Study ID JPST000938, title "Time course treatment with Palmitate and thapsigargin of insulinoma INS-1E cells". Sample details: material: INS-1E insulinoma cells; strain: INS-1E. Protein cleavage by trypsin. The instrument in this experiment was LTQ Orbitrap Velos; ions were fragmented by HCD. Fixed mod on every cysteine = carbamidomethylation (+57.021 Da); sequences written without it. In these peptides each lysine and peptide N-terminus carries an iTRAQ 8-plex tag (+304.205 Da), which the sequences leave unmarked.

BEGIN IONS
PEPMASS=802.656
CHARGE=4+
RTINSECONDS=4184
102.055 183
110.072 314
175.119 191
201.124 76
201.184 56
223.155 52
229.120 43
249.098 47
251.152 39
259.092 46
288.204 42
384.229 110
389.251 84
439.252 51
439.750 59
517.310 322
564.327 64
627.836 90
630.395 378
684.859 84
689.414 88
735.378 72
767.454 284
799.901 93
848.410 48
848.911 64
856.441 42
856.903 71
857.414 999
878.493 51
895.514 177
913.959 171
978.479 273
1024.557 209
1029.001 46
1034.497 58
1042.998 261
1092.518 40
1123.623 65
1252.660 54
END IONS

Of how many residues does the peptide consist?
Its length is 24 residues.

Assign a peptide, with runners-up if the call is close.
* STAYERLENTEDIEEVEQHIQTIR, 0.99

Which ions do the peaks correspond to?
102.055 (imm. E), 110.072 (imm. H), 175.119 (y1), 201.124 (int(DI-CO)), 223.155 (int(HI-CO)), 229.120 (int(DI)), 251.152 (int(HI)), 259.092 (int(EE)), 288.204 (y2), 384.229 (y6 2+), 389.251 (y3), 439.252 (y7-H2O 2+), 439.750 (y7-NH3 2+), 517.310 (y4), 564.327 (b3), 627.836 (b8 2+), 630.395 (y5), 684.859 (b9 2+), 735.378 (b10 2+), 767.454 (y6), 799.901 (b11 2+), 848.410 (b12-H2O 2+), 848.911 (b12-NH3 2+), 856.441 (b5), 857.414 (b12 2+), 878.493 (y7-NH3), 895.514 (y7), 913.959 (b13 2+), 978.479 (b14 2+), 1024.557 (y8), 1034.497 (b15-NH3 2+), 1042.998 (b15 2+), 1123.623 (y9), 1252.660 (y10)

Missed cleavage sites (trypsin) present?
Cleavage was missed after R6, for a total of 1.